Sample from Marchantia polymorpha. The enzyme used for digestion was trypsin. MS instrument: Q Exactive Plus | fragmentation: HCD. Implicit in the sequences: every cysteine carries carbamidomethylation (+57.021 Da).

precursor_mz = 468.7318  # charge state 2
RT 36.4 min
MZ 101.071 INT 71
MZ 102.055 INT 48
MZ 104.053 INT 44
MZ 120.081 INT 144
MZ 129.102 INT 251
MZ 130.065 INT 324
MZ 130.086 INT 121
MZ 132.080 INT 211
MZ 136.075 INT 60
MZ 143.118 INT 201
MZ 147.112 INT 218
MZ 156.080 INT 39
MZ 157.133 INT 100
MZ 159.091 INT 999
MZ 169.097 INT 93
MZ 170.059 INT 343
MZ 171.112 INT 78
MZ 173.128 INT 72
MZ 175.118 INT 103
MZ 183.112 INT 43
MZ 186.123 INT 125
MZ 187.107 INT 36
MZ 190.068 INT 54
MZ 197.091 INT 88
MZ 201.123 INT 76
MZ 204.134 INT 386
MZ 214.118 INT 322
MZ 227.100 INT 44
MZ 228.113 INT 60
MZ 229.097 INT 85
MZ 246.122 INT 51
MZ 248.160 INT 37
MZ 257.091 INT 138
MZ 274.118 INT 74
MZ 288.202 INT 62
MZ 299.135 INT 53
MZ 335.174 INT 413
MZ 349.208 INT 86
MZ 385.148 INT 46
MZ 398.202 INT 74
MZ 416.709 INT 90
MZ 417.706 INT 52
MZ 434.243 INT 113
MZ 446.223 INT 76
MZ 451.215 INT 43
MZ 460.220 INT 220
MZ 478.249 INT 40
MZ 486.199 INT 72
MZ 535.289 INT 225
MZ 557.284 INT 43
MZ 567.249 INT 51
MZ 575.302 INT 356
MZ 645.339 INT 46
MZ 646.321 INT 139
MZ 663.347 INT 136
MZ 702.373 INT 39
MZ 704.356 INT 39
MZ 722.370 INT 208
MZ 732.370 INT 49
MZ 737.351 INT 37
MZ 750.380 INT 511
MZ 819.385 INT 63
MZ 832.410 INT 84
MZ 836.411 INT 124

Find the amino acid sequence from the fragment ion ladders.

The precursor, m/z 468.7318 with charge state 2+, has neutral mass 935.449 Da.

The y series is read from the C-terminus and starts from water plus a proton (19.018):
y1 147.112: +128.094 = K
y2 204.134: +57.022 = G
y3 335.174: +131.040 = M
y4 434.243: +99.069 = V
y5 535.289: +101.046 = T
y6 663.347: +128.058 = Q
y7 750.380: +87.033 = S
Step from the final y ion to the whole peptide (MH+): 186.08 = W

So the match is WSQTVMGK, and its mass works out to 935.453 Da.

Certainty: 90%
Assigned peaks: 147.112 (y1), 204.134 (y2), 335.174 (y3), 434.243 (y4), 535.289 (y5), 663.347 (y6), 750.380 (y7), 274.118 (b2), 129.102 (y1-H2O), 130.086 (y1-NH3), 186.123 (y2-H2O), 187.107 (y2-NH3), 645.339 (y6-H2O), 646.321 (y6-NH3), 732.370 (y7-H2O), 385.148 (b3-NH3), 486.199 (b4-NH3), 246.122 (a2), 460.220 (precursor-NH3++), 173.128 (internal TV-CO), 183.112 (internal TV-H2O), 201.123 (internal TV), 101.071 (Imm-Q), 104.053 (Imm-M), 159.091 (Imm-W)